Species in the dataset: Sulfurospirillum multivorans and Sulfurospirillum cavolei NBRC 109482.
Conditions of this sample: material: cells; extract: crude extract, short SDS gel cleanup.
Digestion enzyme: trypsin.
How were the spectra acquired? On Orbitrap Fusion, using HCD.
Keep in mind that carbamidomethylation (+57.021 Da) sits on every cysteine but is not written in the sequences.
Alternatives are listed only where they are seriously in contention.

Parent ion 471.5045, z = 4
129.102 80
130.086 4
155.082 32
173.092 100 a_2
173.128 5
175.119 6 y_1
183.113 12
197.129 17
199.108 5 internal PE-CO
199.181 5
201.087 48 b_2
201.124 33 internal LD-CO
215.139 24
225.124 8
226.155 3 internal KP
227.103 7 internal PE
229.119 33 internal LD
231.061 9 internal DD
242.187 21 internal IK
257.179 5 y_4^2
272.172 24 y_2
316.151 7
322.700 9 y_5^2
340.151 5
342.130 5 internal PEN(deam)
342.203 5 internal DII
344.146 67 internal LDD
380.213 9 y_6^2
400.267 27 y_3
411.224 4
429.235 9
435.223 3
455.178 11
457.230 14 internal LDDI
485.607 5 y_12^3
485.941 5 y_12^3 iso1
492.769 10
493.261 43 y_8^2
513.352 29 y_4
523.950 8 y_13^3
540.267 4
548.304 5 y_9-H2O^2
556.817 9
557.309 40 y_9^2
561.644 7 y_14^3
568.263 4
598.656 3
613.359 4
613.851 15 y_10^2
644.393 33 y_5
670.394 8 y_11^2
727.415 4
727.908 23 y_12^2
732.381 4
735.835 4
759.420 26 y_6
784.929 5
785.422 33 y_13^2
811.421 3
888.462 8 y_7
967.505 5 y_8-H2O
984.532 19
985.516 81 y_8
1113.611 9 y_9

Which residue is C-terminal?
R = arginine.

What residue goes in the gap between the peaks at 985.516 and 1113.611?
The gap comes to 128.095. The residue that fits is lysine (K), residue mass 128.095.

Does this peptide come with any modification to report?
Yes: deamidation on N11.

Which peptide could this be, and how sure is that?
AELDDIIKPEN(deam)MIKPR
Certainty: very high, 99%
Other possibilities: n/a